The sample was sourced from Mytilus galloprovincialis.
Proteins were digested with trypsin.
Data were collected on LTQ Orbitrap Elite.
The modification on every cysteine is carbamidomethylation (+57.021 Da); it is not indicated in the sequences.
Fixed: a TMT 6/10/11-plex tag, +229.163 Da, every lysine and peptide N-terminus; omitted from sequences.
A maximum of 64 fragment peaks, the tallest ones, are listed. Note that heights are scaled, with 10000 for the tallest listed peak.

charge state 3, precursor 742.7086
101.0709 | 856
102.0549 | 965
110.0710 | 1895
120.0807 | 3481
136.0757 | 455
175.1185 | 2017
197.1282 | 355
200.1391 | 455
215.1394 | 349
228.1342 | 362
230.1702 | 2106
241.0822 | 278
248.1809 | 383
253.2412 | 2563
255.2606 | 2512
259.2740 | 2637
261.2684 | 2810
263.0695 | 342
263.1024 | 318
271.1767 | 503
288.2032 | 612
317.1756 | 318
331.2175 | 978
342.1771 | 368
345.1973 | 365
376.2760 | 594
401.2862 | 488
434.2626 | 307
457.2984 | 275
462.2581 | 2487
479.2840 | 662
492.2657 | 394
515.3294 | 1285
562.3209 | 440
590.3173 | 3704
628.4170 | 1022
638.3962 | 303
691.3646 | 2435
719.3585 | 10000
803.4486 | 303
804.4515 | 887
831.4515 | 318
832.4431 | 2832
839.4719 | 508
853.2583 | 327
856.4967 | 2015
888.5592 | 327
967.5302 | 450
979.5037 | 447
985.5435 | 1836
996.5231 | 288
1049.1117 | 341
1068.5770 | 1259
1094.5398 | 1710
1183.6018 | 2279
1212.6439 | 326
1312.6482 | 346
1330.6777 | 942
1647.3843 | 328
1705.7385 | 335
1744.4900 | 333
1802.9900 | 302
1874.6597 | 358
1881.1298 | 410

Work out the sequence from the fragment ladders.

Neutral precursor mass: 2225.104 Da, from m/z 742.7086 at charge 3+.

y ions, from the C-terminus, starting at water plus a proton (19.018):
y1 175.1185: +156.1007 = R
y2 288.2032: +113.0847 = L/I
y3 401.2862: +113.0830 = L/I
y4 515.3294: +114.0432 = N
y5 628.4170: +113.0876 = L/I
y7 856.4967: +228.0797 = possibly M + P, or N + N
y8 985.5435: +129.0468 = E
Subtract the last y ion from the whole peptide (MH+): 1240.57 = an unassigned stretch

b ladder as read from the N-terminus, with a proton (1.007) as the base:
b1 331.2175: +330.2102 = T with the terminal +229.16
b2 462.2581: +131.0406 = M
b3 590.3173: +128.0592 = Q
b4 719.3585: +129.0412 = E
b5 832.4431: +113.0846 = L/I
b6 979.5037: +147.0606 = F
b7 1094.5398: +115.0361 = D

The complement of y 985.5435 lies 147.04 from b 1094.5398: M(+15.99)

So far the sequence reads TMQELFDM(+15.99)E<228.0797>LNLLR, with masses in place of the unread parts. Mass does not tell L from I, so L stands for either.

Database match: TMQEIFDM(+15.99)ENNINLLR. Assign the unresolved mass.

NN weighs 228.086, for the gap of 228.0797.
Whole peptide: calculated 2225.102 Da, measured 2225.104.

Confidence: secure
Peak assignments: 719.3585: b_4, 590.3173: b_3, 120.0807: F immonium, 832.4431: b_5, 462.2581: b_2, 691.3646: a_4, 1183.6018: y_10-CH4SO, 230.1702: cleaved tag, 175.1185: y_1, 856.4967: y_7, 985.5435: y_8, 1094.5398: b_7, 515.3294: y_4, 1068.5770: y_9-CH4SO, 628.4170: y_5, 331.2175: b_1, 102.0549: E immonium, 1330.6777: y_11-CH4SO, 804.4515: a_5, 101.0709: Q immonium, 288.2032: y_2, 839.4719: y_7-NH3, 271.1767: y_2-NH3, 401.2862: y_3, 200.1391: internal NI-CO, 967.5302: y_8-H2O, 979.5037: b_6, 562.3209: a_3, 342.1771: internal NNI, 228.1342: internal NI, 263.0695: internal DM(+15.99), 263.1024: internal FD, 434.2626: a_2